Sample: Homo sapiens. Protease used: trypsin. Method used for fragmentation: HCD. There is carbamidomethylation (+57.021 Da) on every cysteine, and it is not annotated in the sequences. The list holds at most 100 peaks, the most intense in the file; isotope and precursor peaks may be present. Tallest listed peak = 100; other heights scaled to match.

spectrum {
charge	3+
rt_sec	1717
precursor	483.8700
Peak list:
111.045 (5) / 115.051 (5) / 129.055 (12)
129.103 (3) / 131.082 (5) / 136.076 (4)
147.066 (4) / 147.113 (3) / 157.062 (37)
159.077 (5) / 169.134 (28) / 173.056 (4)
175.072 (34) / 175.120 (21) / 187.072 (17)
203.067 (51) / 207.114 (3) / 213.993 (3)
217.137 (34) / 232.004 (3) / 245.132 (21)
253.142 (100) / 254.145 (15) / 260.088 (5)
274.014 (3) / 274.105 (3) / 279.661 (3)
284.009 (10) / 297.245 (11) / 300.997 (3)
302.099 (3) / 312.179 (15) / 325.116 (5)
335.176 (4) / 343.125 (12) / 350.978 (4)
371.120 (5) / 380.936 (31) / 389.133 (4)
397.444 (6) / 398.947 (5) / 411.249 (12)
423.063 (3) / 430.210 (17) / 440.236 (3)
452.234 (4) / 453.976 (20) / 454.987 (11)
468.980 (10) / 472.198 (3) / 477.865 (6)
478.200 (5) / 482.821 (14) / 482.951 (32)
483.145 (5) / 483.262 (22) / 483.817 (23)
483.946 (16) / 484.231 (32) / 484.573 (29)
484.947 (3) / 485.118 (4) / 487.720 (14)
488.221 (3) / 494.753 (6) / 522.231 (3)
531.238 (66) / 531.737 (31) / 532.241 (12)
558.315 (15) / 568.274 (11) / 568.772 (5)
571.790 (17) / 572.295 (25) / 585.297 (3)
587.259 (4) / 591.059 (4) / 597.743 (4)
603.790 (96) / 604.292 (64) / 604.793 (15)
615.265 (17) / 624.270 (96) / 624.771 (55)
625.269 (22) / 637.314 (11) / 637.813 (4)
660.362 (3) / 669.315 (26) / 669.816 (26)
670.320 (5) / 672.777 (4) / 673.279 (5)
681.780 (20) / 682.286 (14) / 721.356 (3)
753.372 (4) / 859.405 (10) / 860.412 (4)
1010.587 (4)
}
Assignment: SDGESDGDEFVHR (confident)
Modified residues: none
Formula: C58H84N18O26
Error: +5.3 ppm
Share of listed intensity explained: 37%
Bond coverage: 10 of 12
Precursor neutral mass: 1448.588 Da
Assignments: a2 = 175.072; y1 = 175.120; b2 = 203.067; b3 = 260.088; int. GES = 274.105; y4^2 = 279.661; int. DGE = 302.099; y2 = 312.179; y5-H2O^2 = 335.176; b4-H2O = 371.120; b4 = 389.133; y3 = 411.249; y7^2 = 430.210; p-H2O^3 = 477.865; p-H2O^3 M+1 = 478.200; y8^2 = 487.720; y8^2 M+1 = 488.221; y9-H2O^2 = 522.231; y9^2 = 531.238; y9^2 M+1 = 531.737; y9^2 M+2 = 532.241; y4 = 558.315; y11-H2O^2 = 615.265; y11^2 = 624.270; y11^2 M+1 = 624.771; y11^2 M+2 = 625.269; y12-H2O^2 = 672.777; y12-NH3^2 = 673.279; y12^2 = 681.780; y12^2 M+1 = 682.286; y7 = 859.405; y7 M+1 = 860.412